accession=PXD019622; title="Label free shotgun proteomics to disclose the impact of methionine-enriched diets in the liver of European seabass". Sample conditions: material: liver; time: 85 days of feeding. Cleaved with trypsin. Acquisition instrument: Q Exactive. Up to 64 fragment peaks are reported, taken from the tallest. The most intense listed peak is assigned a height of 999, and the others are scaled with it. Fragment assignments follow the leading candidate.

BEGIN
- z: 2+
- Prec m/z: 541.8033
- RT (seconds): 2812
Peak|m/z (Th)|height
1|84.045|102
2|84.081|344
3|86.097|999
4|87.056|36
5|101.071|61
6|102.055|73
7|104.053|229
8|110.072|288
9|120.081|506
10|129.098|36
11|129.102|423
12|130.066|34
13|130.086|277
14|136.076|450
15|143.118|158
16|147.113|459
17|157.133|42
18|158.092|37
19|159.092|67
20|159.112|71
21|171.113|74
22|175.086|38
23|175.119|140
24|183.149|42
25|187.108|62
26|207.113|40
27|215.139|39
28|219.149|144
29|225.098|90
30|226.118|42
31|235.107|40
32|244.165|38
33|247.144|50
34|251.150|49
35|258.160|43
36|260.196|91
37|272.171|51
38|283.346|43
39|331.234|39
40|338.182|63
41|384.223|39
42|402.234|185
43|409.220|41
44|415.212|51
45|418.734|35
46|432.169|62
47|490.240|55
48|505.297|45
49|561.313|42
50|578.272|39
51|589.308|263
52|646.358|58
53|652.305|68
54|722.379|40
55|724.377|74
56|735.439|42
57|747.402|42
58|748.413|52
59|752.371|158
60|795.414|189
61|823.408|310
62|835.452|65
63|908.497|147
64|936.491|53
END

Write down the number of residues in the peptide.
Residue count: 9.

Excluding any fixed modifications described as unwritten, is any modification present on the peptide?
No.

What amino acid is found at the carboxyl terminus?
Lysine (K).

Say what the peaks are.
86.10: imm. L/I
120.08: imm. F
147.11: y1
136.08: imm. Y
129.10: y1-H2O
84.08: imm. K-NH3
823.41: b7
130.09: y1-NH3
589.31: b5
795.41: a7
752.37: b6
908.50: a8
219.15: int. FV-CO
260.20: y2
724.38: a6
490.24: b4
936.49: b8
247.14: int. FV
561.31: a5
207.11: int. YA-CO
235.11: int. YA
331.23: y3

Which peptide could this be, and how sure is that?
1) RDAFVYAIK (prob. 98%)

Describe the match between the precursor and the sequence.
From the calculated m/z, 541.8033, an error of 0.0 ppm follows.